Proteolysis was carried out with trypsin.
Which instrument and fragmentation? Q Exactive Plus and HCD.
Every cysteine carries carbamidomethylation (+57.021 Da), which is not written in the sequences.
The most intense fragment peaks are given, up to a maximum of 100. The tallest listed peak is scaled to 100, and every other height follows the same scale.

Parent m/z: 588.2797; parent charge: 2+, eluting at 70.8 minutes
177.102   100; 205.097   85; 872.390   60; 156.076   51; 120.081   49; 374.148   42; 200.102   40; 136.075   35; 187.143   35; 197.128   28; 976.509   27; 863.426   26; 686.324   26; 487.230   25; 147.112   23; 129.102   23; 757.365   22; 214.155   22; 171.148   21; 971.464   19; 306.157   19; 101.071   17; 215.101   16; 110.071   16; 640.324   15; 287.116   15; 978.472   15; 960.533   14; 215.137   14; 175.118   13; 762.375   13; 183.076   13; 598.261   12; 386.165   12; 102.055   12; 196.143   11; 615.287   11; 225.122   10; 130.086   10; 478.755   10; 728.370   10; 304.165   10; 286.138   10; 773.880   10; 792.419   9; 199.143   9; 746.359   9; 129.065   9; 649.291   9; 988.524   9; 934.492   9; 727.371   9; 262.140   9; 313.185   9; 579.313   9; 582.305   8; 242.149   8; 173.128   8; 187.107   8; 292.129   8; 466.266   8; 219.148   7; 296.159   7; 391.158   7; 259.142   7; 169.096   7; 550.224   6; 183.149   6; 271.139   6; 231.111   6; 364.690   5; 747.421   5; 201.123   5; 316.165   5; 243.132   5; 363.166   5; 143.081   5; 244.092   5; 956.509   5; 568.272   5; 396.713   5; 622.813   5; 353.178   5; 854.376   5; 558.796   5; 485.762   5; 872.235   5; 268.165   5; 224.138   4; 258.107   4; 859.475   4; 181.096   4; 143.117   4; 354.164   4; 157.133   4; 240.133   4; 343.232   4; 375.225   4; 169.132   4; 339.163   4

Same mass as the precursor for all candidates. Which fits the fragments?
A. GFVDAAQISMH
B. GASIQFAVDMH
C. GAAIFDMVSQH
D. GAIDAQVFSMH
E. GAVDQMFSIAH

Choose A, GFVDAAQISMH. Count the b and y ions that match: 11 for A, 3 for B, 4 for C, 5 for D and 3 for E.

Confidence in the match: confident, 99%
Interpreted peaks:
177.102,a2
205.097,b2
872.390,y8
156.076,y1
120.081,imm. F
374.148,y3
686.324,y6
487.230,y4
757.365,y7
971.464,y9
101.071,imm. Q
110.071,imm. H
287.116,y2
598.261,y5-NH3
386.165,internal DAAQ
615.287,y5
304.165,b3
286.138,internal VDA
313.185,internal AQI
271.139,internal AAQ
854.376,y8-H2O
258.107,internal DAA